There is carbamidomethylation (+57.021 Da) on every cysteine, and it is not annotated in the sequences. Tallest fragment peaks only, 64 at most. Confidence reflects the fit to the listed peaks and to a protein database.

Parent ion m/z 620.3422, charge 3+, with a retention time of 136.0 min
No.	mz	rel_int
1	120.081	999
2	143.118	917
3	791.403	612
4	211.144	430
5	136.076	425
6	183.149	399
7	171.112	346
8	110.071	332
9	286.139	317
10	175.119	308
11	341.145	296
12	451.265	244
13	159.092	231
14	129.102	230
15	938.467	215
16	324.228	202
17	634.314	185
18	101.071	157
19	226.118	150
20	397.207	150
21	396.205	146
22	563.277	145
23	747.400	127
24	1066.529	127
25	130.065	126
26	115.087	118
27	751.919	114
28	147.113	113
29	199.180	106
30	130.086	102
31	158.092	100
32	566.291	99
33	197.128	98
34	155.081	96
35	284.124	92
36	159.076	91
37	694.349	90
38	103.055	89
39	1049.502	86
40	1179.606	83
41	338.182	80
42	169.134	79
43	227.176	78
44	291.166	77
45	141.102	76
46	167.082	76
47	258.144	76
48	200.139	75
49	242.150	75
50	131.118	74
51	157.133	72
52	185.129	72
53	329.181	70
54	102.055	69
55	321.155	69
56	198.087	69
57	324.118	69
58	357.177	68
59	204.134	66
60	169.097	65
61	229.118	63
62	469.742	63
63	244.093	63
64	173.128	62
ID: GIDAPLLLQFPQDIYR
Estimated probability: 99%
Modified residues: none
Chemical formula: C87H135N21O24
Calculated mass: 1857.9989 Da
Mass error: +3.2 ppm
Matched intensity: 73%
Bonds covered: 12 of 15
Source protein: BMA-IMP-2 (bma-imp-2, A0A0H5SB48)
Position in protein: 318-333
Organism: Brugia malayi
Explained peaks: 120.081 imm. F, 143.118 a2, 791.403 y6, 211.144 internal PL, 136.076 imm. Y, 183.149 internal PL-CO, 171.112 b2, 286.139 b3, 175.119 y1, 341.145 internal PQD, 451.265 y3, 938.467 y7, 324.228 internal PLL, 101.071 imm. Q, 226.118 internal PQ, 397.207 internal IDAP, 396.205 y6²⁺, 1066.529 y8, 751.919 y12²⁺, 199.180 internal LL-CO, 158.092 y1-NH3, 566.291 y4, 284.124 internal DAP, 694.349 y5, 1049.502 y8-NH3, 1179.606 y9, 338.182 y2, 227.176 internal LL, 141.102 internal AP-CO, 258.144 a3, 242.150 internal LQ, 329.181 a4, 321.155 y2-NH3, 357.177 b4, 169.097 internal AP, 229.118 internal ID, 469.742 y7²⁺, 244.093 internal QD

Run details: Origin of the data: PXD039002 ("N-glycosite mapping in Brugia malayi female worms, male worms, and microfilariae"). Species of origin: Brugia malayi. Digestion protease: trypsin. Tandem mass spectra were obtained on Q Exactive by means of HCD fragmentation.